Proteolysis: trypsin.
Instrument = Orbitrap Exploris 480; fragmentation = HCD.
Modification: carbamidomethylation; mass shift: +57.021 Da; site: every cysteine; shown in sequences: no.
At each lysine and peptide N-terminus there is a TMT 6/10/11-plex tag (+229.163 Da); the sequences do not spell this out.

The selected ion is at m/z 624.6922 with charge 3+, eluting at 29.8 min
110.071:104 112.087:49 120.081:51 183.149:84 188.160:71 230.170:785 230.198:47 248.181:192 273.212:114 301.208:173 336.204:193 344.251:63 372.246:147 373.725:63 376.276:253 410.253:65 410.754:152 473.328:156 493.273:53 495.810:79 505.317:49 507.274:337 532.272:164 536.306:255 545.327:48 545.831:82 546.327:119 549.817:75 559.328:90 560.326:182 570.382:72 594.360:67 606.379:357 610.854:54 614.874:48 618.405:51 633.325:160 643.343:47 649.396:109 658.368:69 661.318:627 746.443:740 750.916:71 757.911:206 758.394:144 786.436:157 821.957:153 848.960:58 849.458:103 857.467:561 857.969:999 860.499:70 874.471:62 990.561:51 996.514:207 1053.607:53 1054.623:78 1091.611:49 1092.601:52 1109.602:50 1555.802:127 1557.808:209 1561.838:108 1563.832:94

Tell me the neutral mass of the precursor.
1871.055 Da, calculated as (m/z − 1.00728) × 3.

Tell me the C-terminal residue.
Lysine, i.e. K.

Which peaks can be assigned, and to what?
[(376.276, "y1 +K"), (536.306, "y2 +C"), (649.396, "y3 +L"), (746.443, "y4 +P"), (373.725, "y4^2"), (606.379, "y8^2"), (750.916, "y10^2 +CE"), (786.436, "y11^2 +A"), (301.208, "b1 +A"), (372.246, "b2 +A"), (532.272, "b3 +C"), (661.318, "b4 +E"), (507.274, "b7^2 +PVR"), (996.514, "b7-NH3"), (1109.602, "b8-NH3"), (273.212, "a1"), (344.251, "a2"), (633.325, "a4"), (112.087, "imm. R-NH3"), (230.170, "cleaved tag")]

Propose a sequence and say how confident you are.
AACEPVRIPLCK
Posterior probability: 99%

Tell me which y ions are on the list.
y1, y2, y3, y4, y8, y10 and y11.

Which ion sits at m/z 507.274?
The ion observed at m/z 507.274 is b7^2. It represents the first 7 residues (AACEPVR), charge 2+.